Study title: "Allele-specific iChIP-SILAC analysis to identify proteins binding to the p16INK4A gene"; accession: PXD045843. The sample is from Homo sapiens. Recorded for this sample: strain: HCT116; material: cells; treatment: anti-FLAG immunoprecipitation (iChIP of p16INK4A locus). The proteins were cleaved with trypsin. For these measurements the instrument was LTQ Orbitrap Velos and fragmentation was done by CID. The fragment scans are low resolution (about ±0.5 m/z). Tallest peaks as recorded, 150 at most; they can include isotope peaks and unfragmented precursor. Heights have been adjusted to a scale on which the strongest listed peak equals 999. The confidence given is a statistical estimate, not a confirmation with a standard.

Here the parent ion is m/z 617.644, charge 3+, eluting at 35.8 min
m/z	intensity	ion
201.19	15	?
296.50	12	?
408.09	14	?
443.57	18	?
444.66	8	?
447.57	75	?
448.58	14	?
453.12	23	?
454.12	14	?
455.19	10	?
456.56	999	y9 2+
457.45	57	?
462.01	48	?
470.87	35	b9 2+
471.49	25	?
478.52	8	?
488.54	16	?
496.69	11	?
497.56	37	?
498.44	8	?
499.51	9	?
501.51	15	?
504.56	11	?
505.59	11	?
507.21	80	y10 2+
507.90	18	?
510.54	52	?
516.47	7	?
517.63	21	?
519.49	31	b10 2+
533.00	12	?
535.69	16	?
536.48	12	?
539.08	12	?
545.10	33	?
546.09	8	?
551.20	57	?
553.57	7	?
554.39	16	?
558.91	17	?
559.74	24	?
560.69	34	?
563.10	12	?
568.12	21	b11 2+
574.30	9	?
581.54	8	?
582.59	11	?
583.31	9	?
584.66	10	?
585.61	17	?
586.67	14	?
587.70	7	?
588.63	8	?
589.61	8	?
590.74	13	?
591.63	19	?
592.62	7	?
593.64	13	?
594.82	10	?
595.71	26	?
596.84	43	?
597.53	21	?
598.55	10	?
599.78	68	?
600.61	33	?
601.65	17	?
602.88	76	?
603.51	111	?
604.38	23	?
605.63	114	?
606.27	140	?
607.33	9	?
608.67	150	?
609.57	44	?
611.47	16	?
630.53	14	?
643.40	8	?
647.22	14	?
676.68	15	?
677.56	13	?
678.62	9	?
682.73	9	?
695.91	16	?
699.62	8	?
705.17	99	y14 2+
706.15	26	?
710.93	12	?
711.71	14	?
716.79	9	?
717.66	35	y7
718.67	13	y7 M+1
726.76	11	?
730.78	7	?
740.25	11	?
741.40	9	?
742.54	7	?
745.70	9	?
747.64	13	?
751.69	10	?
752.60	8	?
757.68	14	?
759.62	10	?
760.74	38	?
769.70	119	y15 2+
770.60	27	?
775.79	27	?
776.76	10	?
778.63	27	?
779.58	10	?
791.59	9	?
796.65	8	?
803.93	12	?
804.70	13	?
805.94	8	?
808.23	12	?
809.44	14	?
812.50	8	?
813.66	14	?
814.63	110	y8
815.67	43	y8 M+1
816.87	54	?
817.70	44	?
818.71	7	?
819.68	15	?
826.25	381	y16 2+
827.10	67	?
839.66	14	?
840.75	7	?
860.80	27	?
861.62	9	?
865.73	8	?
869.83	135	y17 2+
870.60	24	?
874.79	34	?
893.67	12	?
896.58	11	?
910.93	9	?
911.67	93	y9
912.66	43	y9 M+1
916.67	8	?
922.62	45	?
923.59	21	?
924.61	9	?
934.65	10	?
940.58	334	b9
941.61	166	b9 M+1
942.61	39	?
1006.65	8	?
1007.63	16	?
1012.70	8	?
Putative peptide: LSLEGDHSTPPSAYGSVK(+6) (99%)
Modifications: a heavy SILAC label on K18; Elemental formula: C74[13C]6H125N21O29; Theoretical neutral mass: 1849.9153 Da; Share of listed intensity explained: 49%; Bond coverage: 8 of 17; Stretches of unproven order: G5-S8, S12-K18